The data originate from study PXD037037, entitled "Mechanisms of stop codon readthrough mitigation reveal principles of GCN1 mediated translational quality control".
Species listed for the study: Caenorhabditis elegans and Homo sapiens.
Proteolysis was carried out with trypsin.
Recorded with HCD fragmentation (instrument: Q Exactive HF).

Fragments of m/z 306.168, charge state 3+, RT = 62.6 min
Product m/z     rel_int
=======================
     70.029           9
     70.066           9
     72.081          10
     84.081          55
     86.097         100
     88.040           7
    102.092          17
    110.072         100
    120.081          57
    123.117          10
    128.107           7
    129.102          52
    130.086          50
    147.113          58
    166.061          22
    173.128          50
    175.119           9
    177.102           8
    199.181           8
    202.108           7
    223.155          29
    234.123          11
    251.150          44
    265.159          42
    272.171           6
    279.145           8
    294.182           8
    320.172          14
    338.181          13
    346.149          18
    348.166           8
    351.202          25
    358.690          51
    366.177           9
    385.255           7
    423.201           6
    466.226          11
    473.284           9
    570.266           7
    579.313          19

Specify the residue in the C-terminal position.
Lysine (K)

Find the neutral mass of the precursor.
Evaluating 3 × (m/z − 1.00728) gives 915.482 Da.

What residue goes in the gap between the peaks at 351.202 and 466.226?
Observed difference: 115.024. Matching residue: aspartate (D). Residue mass: 115.027.

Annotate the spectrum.
y1 147.113, y2 294.182, y3 351.202, y4 466.226, y5 579.313, y6^2+ 358.690, b3 338.181, y1-H2O 129.102, y1-NH3 130.086, b3-H2O 320.172, a2 173.128, internal IH-CO 223.155, internal IH 251.150, internal HLD 366.177, internal HLDG 423.201, immonium K-NH3 84.081, immonium L/I 86.097, immonium D 88.040, immonium H 110.072, immonium F 120.081

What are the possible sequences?
1. SIHLDGFK (0.99)